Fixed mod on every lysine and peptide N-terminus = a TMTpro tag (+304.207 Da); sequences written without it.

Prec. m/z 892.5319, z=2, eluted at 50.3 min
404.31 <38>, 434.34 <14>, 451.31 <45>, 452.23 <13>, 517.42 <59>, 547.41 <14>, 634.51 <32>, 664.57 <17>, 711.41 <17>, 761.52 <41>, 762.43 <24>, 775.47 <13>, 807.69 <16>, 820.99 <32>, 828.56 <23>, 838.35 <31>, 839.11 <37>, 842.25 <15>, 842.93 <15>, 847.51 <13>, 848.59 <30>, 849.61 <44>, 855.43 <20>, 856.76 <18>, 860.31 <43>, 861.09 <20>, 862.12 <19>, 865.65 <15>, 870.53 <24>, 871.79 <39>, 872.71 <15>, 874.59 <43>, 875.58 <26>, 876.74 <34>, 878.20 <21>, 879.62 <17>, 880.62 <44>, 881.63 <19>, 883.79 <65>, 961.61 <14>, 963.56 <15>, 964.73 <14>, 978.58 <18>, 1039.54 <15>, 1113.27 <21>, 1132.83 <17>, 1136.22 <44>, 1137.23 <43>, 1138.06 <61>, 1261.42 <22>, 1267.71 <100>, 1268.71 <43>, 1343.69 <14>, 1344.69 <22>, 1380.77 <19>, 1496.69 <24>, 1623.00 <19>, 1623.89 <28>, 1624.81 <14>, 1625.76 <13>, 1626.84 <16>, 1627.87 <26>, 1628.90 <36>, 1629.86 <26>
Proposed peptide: VIPPGAFSPYK
Estimated confidence: 95%
Mods: only the fixed ones
Calculated mass: 1783.0529 Da
Precursor error: -2.1 ppm
Protein: Slit homolog 2 protein (SLIT2, O94813)
Species: Homo sapiens
Measured neutral mass: 1783.049 Da
Ions assigned: y9 at 1267.71, precursor-H2O++ at 883.79, b2 at 517.42, y1 at 451.31, y9 isotope at 1268.71, b1 at 404.31, y9++ at 634.51, y10 at 1380.77, y3 or b4 at 711.41, y1-NH3 at 434.34, y1 isotope at 452.23

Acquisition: The biological source of the sample is Homo sapiens. enzyme=trypsin. The measurements used Orbitrap Fusion Lumos as the mass spectrometer and CID for fragmentation. Fragment m/z values are accurate only to about 0.5.